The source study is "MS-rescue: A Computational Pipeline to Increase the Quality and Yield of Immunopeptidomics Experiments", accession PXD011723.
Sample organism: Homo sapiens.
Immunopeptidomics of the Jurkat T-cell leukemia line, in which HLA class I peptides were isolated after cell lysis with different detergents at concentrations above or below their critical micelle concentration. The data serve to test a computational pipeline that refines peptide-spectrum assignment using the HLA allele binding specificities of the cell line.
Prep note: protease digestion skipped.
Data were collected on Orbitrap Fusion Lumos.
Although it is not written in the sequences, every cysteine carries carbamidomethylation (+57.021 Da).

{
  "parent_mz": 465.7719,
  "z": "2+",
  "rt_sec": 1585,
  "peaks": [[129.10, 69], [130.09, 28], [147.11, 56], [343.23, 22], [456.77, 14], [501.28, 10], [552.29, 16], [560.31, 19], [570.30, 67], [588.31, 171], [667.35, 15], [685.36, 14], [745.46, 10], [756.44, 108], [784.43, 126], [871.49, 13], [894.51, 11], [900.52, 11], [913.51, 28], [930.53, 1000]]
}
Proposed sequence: RSLGSSPVK
Chance of being right: 99%
Modified residues: none
Elemental formula: C39H71N13O13
Bond coverage: 4 of 8
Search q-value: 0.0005
Precursor neutral mass: 929.529 Da
Peak annotations: 129.10 -> y1-H2O; 130.09 -> y1-NH3; 147.11 -> y1; 343.23 -> y3; 456.77 -> prec-H2O++; 501.28 -> b5; 560.31 -> a6; 570.30 -> b6-H2O; 588.31 -> b6; 667.35 -> b7-H2O; 685.36 -> b7; 756.44 -> a8; 784.43 -> b8; 930.53 -> prec